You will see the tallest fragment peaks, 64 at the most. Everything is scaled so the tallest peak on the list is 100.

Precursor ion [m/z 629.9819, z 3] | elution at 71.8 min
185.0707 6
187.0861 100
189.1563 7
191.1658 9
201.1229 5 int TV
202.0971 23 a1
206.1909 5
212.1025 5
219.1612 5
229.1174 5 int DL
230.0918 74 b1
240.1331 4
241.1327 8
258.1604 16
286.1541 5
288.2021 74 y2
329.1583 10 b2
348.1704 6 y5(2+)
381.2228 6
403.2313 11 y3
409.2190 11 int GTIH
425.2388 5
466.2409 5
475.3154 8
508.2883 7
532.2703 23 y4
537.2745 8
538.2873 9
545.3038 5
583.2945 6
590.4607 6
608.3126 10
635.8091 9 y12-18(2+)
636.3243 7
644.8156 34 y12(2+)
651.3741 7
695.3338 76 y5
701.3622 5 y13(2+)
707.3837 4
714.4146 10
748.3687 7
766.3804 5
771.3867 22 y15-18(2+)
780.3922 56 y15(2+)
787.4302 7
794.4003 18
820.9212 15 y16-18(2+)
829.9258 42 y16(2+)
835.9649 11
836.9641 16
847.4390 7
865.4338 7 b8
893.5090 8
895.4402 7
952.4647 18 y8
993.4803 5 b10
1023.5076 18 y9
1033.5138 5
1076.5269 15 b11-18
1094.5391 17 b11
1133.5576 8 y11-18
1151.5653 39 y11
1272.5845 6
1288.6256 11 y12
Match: (+43.01)-WVGTIHGAAGTVYEDLR
Match probability: 0.99
Theoretical neutral mass: 1886.9275 Da | Precursor error: -1.9 ppm | Cleavages seen: 13 of 16 | Taxon: Homo sapiens | Measured neutral mass: 1886.924 Da

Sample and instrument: The sample material stems from Homo sapiens. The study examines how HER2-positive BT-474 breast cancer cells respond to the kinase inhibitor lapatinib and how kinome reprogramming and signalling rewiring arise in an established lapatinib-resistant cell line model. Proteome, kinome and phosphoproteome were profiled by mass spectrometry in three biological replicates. Sample conditions: strain: BT-474; material: cultured breast cancer cells; extract: full proteome, hydrophilic strong anion exchange fractionation; fraction: 19. The proteins had been digested by trypsin. The peptide ions were fragmented by HCD.